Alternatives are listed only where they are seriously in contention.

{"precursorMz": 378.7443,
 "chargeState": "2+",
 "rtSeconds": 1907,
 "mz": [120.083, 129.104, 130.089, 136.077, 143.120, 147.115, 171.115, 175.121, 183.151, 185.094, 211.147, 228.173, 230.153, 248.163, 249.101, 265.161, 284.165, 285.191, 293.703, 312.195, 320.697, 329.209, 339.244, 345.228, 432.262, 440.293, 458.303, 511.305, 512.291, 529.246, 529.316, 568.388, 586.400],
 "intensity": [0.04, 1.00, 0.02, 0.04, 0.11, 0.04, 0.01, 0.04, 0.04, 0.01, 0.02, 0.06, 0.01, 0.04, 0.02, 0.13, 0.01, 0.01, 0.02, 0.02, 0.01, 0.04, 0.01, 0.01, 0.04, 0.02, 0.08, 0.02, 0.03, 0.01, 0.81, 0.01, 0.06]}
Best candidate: VKPSVAR [0.99]
PTMs: none | Mass error: +11.5 ppm | Share of listed intensity explained: 48% | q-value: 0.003 | From protein: Small ribosomal subunit protein bS21 (rpsU, A0AB35G0Y4) | Precursor neutral mass: 755.474 Da
Matched peaks: 175.121 y1 | 345.228 y3 | 432.262 y4 | 529.316 y5 | 265.161 y5^2 | 329.209 y6^2 | 228.173 b2 | 511.305 y5-H2O | 512.291 y5-NH3 | 320.697 y6-NH3^2 | 211.147 b2-NH3 | 143.120 VA-CO internal | 171.115 VA internal | 185.094 PS internal | 284.165 PSV internal

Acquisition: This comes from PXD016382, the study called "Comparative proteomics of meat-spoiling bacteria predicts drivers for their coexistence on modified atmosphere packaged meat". Experimental condition: material: bacterial cells; medium: meat simulation medium; time: exponential growth phase. Enzyme used for proteolysis: trypsin. Peptides were fragmented with HCD and the spectra were recorded on Q Exactive HF-X.